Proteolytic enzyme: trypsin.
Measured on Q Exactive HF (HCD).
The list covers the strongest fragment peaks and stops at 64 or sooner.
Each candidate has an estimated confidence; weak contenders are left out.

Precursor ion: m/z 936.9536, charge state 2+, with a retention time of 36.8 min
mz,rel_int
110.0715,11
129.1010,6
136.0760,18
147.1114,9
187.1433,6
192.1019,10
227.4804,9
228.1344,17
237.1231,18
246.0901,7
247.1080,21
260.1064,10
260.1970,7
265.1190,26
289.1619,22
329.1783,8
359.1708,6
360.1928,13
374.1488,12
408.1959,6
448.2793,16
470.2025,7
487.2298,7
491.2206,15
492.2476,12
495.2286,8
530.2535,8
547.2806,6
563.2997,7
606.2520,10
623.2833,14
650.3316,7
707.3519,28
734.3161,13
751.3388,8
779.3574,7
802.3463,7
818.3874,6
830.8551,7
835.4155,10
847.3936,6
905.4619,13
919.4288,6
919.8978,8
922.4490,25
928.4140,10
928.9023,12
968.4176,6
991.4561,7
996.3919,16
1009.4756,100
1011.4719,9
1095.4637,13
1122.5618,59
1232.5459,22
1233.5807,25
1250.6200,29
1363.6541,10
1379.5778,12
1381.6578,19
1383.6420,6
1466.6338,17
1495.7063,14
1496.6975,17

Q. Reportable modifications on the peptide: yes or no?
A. None.

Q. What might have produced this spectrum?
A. YTLNMQISSQGSDSTLK [99%]

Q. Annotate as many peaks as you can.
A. 129.1010 [y1-H2O], 136.0760 [imm. Y], 147.1114 [y1], 228.1344 [LN internal], 237.1231 [a2], 246.0901 [NM internal], 247.1080 [b2-H2O], 260.1064 [MQ internal], 260.1970 [y2], 265.1190 [b2], 360.1928 [b3-H2O], 374.1488 [NMQ internal], 448.2793 [y4], 487.2298 [LNMQ internal], 492.2476 [b4], 563.2997 [y5], 606.2520 [b5-NH3], 623.2833 [b5], 650.3316 [y6], 707.3519 [y7], 734.3161 [b6-NH3], 751.3388 [b6], 818.3874 [y8-NH3], 835.4155 [y8], 847.3936 [b7-NH3], 922.4490 [y9], 991.4561 [y10-H2O], 1009.4756 [y10], 1122.5618 [y11], 1233.5807 [y12-NH3], 1250.6200 [y12], 1363.6541 [y13-H2O], 1381.6578 [y13], 1495.7063 [y14], 1496.6975 [y14 isotope]

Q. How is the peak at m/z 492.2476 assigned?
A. m/z 492.2476 represents b4, namely the first 4 residues (YTLN), charge 1+.